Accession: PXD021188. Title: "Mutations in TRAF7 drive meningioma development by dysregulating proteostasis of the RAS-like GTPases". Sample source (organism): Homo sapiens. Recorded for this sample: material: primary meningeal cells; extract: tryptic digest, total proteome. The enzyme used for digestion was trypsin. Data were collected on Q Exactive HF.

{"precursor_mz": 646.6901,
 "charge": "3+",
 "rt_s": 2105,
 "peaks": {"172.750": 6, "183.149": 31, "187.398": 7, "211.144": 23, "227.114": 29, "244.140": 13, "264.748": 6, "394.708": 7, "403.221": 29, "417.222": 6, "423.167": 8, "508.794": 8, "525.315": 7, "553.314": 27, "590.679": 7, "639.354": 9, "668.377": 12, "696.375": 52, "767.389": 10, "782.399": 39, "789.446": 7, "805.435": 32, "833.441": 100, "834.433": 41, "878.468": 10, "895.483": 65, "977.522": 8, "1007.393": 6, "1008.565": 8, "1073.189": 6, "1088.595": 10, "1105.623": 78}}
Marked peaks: y6 = 782.399, y7 +L = 895.483, y8 +I = 1008.565, y9 +P = 1105.623, y9^2 = 553.314, b2 +SR = 244.140, b5 +PLA = 525.315, b6 +N = 639.354, b7 +G = 696.375, b8 +H = 833.441, b8^2 = 417.222, y7-NH3 = 878.468, y9-NH3 = 1088.595, b2-NH3 = 227.114, internal PL-CO = 183.149, internal PL = 211.144
Matches:
1) SRPLANGHPILNNNHRK | confident
Formula: C82H136N32O23 | Mass error: +1.5 ppm | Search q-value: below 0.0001 | From protein: Ceramide synthase 2 (CERS2, Q96G23) | Location: 362-378 | Neutral mass: 1937.048 Da | Order taken from the database: S1-R2, P3-A5, N12-K17